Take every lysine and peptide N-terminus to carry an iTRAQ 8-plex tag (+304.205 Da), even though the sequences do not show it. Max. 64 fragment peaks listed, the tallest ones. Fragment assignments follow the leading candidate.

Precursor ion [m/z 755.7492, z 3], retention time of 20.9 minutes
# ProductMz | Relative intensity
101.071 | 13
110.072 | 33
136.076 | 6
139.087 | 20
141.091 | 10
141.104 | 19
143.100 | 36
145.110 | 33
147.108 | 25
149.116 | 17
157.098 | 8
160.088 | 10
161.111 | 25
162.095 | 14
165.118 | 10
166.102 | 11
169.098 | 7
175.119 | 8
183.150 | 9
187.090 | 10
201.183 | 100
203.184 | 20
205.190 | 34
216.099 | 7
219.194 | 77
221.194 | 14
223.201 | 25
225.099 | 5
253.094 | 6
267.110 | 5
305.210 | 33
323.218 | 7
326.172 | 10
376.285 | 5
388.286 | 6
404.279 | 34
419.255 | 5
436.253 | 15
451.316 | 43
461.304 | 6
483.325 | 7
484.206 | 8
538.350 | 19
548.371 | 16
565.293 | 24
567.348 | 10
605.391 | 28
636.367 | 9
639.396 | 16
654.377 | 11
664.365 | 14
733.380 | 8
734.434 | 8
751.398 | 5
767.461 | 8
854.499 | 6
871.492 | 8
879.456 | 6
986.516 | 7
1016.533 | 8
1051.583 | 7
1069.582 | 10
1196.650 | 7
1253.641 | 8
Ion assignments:
  451.316 y1 +K
  548.371 y2 +P
  605.391 y3 +G
  734.434 y4 +E
  871.492 y5 +H
  436.253 y5^2
  986.516 y6 +D
  1196.650 y8 +PI
  404.279 b1 +V
  567.348 b2 +Y
  654.377 b3 +S
  767.461 b4 +L
  854.499 b5 +S
  1069.582 b7 +SQ
  636.367 b3-H2O
  1051.583 b7-H2O
  376.285 a1
  326.172 internal-PID
  101.071 Imm-Q
  110.072 Imm-H
  136.076 Imm-Y
  305.210 cleaved tag
Peptide candidates: {"VYSLSSQPIDHEGPK": "99%"}
Mods: only the fixed ones
Chemical formula: C87[13C]14H161N25[15N]2O31
Monoisotopic mass: 2264.2262 Da
Precursor error: -0.2 ppm
Protein match: Phosphofurin acidic cluster sorting protein 1 (A0A3Q1FJM6)
Position in protein: 183-197
Taxon: Acanthochromis polyacanthus
Order taken from the database: S6-Q7, P8-I9
Likely co-fragmented peptide: MEVSQGESSVKPAAEDMTSK [z=4] - y2 538.350, b2 565.293, y3 639.396, b3 664.365, b4 751.398, b5 879.456, y9 1253.641

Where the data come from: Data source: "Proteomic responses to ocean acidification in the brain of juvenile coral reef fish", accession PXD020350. The sample was prepared from Acanthochromis polyacanthus. The sample: material: whole brain; time: juvenile, 5 weeks old; extract: protein, tryptic peptides, SCX fractionated; mixed channels: control and elevated CO2 (short-term, long-term, inter-generational) for sensitive and tolerant parental phenotypes. Peptides were produced with trypsin as the protease. Analysis was carried out on Q Exactive HF.